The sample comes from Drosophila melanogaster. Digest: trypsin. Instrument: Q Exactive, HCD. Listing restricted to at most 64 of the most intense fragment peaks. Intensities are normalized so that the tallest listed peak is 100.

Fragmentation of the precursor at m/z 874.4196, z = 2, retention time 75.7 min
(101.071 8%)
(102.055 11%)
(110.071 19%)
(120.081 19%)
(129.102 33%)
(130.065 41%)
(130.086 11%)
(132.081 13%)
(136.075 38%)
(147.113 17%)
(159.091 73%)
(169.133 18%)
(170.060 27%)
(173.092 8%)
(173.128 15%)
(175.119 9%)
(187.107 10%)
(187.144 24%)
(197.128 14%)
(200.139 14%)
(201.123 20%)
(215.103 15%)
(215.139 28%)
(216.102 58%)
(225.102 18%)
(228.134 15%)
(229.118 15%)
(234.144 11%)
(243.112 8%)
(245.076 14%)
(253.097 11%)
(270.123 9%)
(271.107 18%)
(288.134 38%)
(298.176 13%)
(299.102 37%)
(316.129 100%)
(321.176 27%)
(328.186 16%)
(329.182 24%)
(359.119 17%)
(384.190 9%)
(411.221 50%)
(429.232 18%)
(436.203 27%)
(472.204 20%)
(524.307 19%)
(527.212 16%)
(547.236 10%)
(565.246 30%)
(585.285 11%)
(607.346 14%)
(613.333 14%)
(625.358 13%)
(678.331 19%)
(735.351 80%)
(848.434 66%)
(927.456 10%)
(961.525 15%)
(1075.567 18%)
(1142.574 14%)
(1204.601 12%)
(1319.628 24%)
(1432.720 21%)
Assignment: WEIDENILGLEDSSK
Estimated probability: 99%
Molecular formula: C76H118N18O29
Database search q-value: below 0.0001
Taxon: Drosophila melanogaster
Assignments:
(101.071 8%) (?)
(102.055 11%) (imm(E))
(110.071 19%) (?)
(120.081 19%) (?)
(129.102 33%) (y1-H2O+)
(130.065 41%) (?)
(130.086 11%) (y1-NH3+)
(132.081 13%) (?)
(136.075 38%) (?)
(147.113 17%) (y1+)
(159.091 73%) (imm(W))
(169.133 18%) (?)
(170.060 27%) (?)
(173.092 8%) (?)
(173.128 15%) (?)
(175.119 9%) (?)
(187.107 10%) (?)
(187.144 24%) (?)
(197.128 14%) (?)
(200.139 14%) (int. NI-CO)
(201.123 20%) (int. ID-CO)
(215.103 15%) (?)
(215.139 28%) (?)
(216.102 58%) (?)
(225.102 18%) (?)
(228.134 15%) (int. NI)
(229.118 15%) (int. ID)
(234.144 11%) (y2+)
(243.112 8%) (?)
(245.076 14%) (int. DE)
(253.097 11%) (?)
(270.123 9%) (?)
(271.107 18%) (?)
(288.134 38%) (a2+)
(298.176 13%) (?)
(299.102 37%) (?)
(316.129 100%) (b2+)
(321.176 27%) (y3+)
(328.186 16%) (?)
(329.182 24%) (?)
(359.119 17%) (int. DEN)
(384.190 9%) (?)
(411.221 50%) (?)
(429.232 18%) (?)
(436.203 27%) (y4+)
(472.204 20%) (int. IDEN)
(524.307 19%) (?)
(527.212 16%) (?)
(547.236 10%) (y5-H2O+)
(565.246 30%) (y5+)
(585.285 11%) (?)
(607.346 14%) (?)
(613.333 14%) (?)
(625.358 13%) (?)
(678.331 19%) (y6+)
(735.351 80%) (y7+)
(848.434 66%) (y8+)
(927.456 10%) (?)
(961.525 15%) (y9+)
(1075.567 18%) (y10+)
(1142.574 14%) (?)
(1204.601 12%) (y11+)
(1319.628 24%) (y12+)
(1432.720 21%) (y13+)